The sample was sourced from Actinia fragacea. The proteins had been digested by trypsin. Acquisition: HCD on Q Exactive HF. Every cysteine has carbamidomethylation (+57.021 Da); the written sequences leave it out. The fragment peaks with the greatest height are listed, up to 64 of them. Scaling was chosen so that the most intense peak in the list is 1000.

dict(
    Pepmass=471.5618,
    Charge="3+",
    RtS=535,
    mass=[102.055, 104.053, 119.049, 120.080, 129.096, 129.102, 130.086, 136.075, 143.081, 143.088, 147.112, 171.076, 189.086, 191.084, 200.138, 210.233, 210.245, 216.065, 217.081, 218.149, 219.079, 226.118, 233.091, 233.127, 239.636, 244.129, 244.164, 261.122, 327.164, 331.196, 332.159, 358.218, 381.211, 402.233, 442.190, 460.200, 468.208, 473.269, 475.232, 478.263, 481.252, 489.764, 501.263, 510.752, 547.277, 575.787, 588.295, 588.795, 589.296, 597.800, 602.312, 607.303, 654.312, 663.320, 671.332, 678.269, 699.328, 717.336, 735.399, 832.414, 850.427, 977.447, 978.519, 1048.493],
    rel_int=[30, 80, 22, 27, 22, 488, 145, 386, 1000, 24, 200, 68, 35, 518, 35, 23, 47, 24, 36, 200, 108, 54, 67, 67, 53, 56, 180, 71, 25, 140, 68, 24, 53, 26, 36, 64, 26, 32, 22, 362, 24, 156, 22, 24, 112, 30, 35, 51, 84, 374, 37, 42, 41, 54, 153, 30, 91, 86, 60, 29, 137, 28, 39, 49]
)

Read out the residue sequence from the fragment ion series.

Precursor m/z 471.5618, charge 3+, neutral mass 1411.664 Da.

y series from the C-terminal end, starting value H2O + H+ (19.018):
y1 147.112: +128.094 = K
y2 218.149: +71.037 = A
y3 381.211: +163.062 = Y
y4 478.263: +97.052 = P
y5 607.303: +129.040 = E
y6 735.399: +128.096 = K
y7 850.427: +115.028 = D
y8 978.519: +128.092 = K
What is left from the last y ion to MH+: 434.15 = an unread stretch

Series: b; read from: N-terminus; start: a proton (1.007):
b2 219.079: +218.072 = possibly A + M(+15.99), or M + S (order not shown)
b(n) 678.269: +459.190 = an unread stretch

Given the precursor mass, the b ion at 219.079 and the y ion at 978.519 break bonds that are 216.08 apart: possibly D + T, or E + S (order not shown)

So far the sequence reads (218.072 Da)(216.08 Da)KDKEPYAK, with masses in place of the unread parts.

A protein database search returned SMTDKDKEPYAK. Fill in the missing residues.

Gap 218.072 -> SM (218.073)
Gap 216.08 -> TD (216.075)
Total: 1411.665 Da calculated, 1411.664 Da from the precursor.

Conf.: 99%
Annotation:
102.055 → imm E
104.053 → imm M
129.102 → y1-H2O
130.086 → y1-NH3
136.075 → imm Y
147.112 → y1
189.086 → int(TD-CO)
191.084 → a2
200.138 → y2-H2O
217.081 → int(TD)
218.149 → y2
219.079 → b2
233.127 → int(PY-CO)
239.636 → y4++
244.129 → int(DK)
261.122 → int(PY)
332.159 → int(PYA)
381.211 → y3
460.200 → int(TDKD)
468.208 → b8++
478.263 → y4
481.252 → y8-NH3++
489.764 → y8++
501.263 → int(KDKE)
547.277 → y9++
588.795 → y10-H2O++
589.296 → y5-H2O
597.800 → y10++
607.303 → y5
654.312 → y11-H2O++
663.320 → y11++
678.269 → b6
735.399 → y6
832.414 → y7-H2O
850.427 → y7
978.519 → y8